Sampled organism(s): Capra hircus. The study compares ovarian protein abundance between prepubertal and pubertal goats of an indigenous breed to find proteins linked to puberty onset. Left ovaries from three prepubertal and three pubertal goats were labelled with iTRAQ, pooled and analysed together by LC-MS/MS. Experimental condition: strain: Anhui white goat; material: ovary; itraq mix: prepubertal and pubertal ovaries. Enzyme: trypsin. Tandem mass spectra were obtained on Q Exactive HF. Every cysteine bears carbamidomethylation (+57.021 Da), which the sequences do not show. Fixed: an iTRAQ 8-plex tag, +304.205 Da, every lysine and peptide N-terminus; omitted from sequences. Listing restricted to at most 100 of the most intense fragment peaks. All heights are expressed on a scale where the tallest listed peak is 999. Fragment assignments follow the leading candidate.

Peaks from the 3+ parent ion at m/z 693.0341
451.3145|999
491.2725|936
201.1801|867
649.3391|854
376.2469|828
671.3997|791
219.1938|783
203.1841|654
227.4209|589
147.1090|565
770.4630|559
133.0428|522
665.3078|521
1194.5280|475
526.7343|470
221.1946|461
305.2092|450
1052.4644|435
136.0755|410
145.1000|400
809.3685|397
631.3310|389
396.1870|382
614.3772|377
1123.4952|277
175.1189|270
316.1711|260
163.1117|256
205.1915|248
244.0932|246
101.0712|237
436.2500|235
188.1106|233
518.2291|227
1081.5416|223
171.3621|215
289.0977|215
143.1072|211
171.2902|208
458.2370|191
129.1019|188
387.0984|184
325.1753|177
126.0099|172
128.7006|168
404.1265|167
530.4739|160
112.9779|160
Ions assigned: 451.3145 is y1; 491.2725 is b2; 649.3391 is b4; 376.2469 is b1; 671.3997 is y3; 770.4630 is y4; 133.0428 is Imm-C(cam); 1194.5280 is b9; 305.2092 is whole tag; 1052.4644 is b7; 136.0755 is Imm-Y; 809.3685 is b5; 631.3310 is b4-H2O; 614.3772 is y2; 1123.4952 is b8; 244.0932 is int. QD; 101.0712 is Imm-Q
Peptide: ADGTCQDAAIVGYK (99%)
Modified residues: only the fixed ones | Elemental formula: C75[13C]14H145N23[15N]2O29S | Calculated mass: 2076.0771 Da | Intensity explained: 48% | Measured neutral mass: 2076.080 Da | Cleavage: one end was not made by the enzyme